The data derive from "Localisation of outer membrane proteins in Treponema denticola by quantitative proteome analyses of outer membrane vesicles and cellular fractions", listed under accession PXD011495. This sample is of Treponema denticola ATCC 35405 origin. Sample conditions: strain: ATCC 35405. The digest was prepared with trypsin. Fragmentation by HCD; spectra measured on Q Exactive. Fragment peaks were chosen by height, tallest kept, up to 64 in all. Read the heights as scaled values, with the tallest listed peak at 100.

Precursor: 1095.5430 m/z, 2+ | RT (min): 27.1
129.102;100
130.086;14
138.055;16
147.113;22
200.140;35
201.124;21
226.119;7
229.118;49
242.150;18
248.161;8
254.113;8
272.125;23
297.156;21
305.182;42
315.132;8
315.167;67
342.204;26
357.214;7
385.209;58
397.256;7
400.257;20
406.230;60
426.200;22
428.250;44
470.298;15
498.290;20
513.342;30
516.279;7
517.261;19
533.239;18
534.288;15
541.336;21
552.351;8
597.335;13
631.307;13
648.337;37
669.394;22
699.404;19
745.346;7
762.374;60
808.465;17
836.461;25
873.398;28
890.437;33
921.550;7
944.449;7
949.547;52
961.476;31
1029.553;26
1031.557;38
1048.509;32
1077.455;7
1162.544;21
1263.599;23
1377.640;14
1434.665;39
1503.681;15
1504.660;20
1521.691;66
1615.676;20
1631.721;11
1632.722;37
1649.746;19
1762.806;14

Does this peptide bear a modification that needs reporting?
No, nothing to report.

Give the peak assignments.
  147.113 y1 +K
  248.161 y2 +T
  305.182 y3 +G
  406.230 y4 +T
  534.288 y5 +Q
  648.337 y6 +N
  762.374 y7 +N
  890.437 y8 +Q
  961.476 y9 +A
  1048.509 y10 +S
  1162.544 y11 +N
  1263.599 y12 +T
  1377.640 y13 +N
  1434.665 y14 +G
  1521.691 y15 +S
  1649.746 y16 +Q
  200.140 b2 +AK
  315.167 b3 +D
  428.250 b4 +L
  541.336 b5 +L
  669.394 b6 +Q
  129.102 y1-H2O
  130.086 y1-NH3
  516.279 y5-H2O
  517.261 y5-NH3
  631.307 y6-NH3
  745.346 y7-NH3
  873.398 y8-NH3
  944.449 y9-NH3
  1503.681 y15-H2O
  1504.660 y15-NH3
  1631.721 y16-H2O
  1632.722 y16-NH3
  297.156 b3-H2O
  400.257 a4
  513.342 a5
  201.124 int DL-CO
  229.118 int DL
  242.150 int LQ
  342.204 int DLL
  357.214 int KDL
  470.298 int KDLL

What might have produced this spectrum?
AKDLLQSGNTNSAQNNQTGTK (99%)

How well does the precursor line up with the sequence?
Compared with the calculated m/z (1095.5409), the error amounts to +1.9 ppm.

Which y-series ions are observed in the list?
y1, y2, y3, y4, y5, y6, y7, y8, y9, y10, y11, y12, y13, y14, y15 and y16.